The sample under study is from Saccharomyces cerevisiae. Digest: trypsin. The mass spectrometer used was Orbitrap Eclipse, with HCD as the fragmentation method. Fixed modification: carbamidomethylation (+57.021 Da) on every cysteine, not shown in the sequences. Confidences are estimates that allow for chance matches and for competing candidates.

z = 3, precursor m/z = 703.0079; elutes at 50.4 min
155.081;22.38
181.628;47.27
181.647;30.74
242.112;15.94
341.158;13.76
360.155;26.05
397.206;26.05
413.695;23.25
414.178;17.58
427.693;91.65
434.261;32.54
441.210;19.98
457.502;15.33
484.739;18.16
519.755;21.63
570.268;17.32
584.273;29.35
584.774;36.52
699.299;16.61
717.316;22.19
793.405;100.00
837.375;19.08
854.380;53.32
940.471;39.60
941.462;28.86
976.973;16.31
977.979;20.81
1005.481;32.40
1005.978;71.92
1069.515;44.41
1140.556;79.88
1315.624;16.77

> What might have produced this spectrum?
* PGSAQFEHIAEFPFDSTVK (99%)

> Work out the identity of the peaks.
155.081 b2, 242.112 b3, 360.155 int(PFD), 397.206 y7 2+, 414.178 int(FEH), 427.693 b8 2+, 434.261 y4, 441.210 b5, 519.755 b10 2+, 570.268 b6-H2O, 584.273 b11 2+, 584.774 b11 2+ isotope, 699.299 b7-H2O, 717.316 b7, 793.405 y7, 837.375 b15 2+, 854.380 b8, 940.471 y8, 976.973 y17 2+, 1005.481 y18 2+, 1005.978 y18 2+ isotope, 1069.515 y9, 1140.556 y10

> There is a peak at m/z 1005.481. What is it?
The ion at m/z 1005.481 is y18 2+, corresponding to the last 18 residues (GSAQFEHIAEFPFDSTVK), charge 2+.

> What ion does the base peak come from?
At m/z 793.405: y7, corresponding to the last 7 residues (PFDSTVK), charge 1+.

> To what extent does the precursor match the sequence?
The calculated m/z comes out at 703.0092, for an error of -1.9 ppm.

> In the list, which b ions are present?
b2, b3, b5, b7, b8, b10, b11 and b15.